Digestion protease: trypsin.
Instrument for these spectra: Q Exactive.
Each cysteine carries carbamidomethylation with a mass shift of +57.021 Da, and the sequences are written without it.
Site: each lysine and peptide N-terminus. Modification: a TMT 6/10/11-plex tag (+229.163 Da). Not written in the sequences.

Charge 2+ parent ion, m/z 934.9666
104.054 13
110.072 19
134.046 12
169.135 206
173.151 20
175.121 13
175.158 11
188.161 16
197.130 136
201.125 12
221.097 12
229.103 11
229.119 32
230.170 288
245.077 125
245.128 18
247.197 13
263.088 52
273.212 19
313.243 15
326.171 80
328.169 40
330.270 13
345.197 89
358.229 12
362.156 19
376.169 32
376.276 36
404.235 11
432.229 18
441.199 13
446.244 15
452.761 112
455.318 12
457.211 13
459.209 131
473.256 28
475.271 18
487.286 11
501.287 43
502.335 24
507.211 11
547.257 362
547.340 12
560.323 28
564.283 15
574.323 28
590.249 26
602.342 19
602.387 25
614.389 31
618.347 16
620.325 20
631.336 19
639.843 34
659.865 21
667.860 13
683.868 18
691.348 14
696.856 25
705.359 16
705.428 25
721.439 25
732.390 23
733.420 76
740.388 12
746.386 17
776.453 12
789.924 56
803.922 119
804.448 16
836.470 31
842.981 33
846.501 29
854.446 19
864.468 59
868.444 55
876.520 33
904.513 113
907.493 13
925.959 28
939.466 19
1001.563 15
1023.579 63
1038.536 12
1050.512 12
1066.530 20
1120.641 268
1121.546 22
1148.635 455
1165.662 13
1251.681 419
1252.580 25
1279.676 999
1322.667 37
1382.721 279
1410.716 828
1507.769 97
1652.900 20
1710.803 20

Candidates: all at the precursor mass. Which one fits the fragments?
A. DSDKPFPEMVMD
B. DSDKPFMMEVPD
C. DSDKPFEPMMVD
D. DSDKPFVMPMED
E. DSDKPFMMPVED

Option: E; peptide: DSDKPFMMPVED. How many b and y ions match? 9 for A, 13 for B, 9 for C, 11 for D and 17 for E.

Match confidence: confident, 99%
Explained peaks: 104.054 = imm(M), 134.046 = y1, 169.135 = PV-28 internal, 197.130 = PV internal, 201.125 = VE-28 internal, 229.119 = VE internal, 230.170 = tag ion, 245.077 = y2-18, 245.128 = PF internal, 263.088 = y2, 326.171 = PVE internal, 328.169 = MPV internal, 345.197 = b1, 362.156 = y3, 376.169 = PFM internal, 404.235 = a2, 432.229 = b2, 441.199 = y4-18, 455.318 = KP internal, 457.211 = MPVE internal, 459.209 = y4, 507.211 = PFMM internal, 547.257 = b3, 560.323 = SDK internal, 590.249 = y5, 602.387 = KPF internal, 631.336 = b7-18(2+), 696.856 = b8-18(2+), 803.922 = b10(2+), 868.444 = b11(2+), 876.520 = a4, 904.513 = b4, 925.959 = parent-18(2+), 1001.563 = b5, 1120.641 = a6, 1148.635 = b6, 1251.681 = a7, 1279.676 = b7, 1322.667 = y9, 1382.721 = a8, 1410.716 = b8, 1507.769 = b9